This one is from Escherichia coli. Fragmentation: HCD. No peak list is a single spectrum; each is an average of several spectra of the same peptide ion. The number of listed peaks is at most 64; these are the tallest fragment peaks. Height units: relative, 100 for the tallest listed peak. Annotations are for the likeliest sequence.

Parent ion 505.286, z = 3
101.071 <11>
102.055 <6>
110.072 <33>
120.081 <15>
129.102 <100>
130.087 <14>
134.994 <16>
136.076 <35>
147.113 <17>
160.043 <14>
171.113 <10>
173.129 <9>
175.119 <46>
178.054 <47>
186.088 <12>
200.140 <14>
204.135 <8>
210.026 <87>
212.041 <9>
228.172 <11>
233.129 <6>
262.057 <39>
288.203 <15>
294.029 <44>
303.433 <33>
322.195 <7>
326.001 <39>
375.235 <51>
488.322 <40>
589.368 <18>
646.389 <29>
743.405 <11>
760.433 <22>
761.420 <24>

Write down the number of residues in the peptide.
Residues: 14.

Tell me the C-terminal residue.
R, that is, arginine.

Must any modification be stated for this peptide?
Nope.

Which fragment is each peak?
y1 +R at 175.119; y2 +L at 288.203; y3 +S at 375.235; y4 +I at 488.322; y5 +T at 589.368; y6 +G at 646.389; y7 +N at 760.433; b2 +VK at 228.172; y7-NH3 at 743.405; imm(Q) at 101.071

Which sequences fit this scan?
VKNLNGQNGTISLR 99%

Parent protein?
Antigen 43 (flu, P39180), residues 601 to 614.

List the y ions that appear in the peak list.
y1, y2, y3, y4, y5, y6 and y7.

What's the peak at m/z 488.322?
m/z 488.322 is assigned as y4, that is, the last 4 residues (ISLR), charge 1+.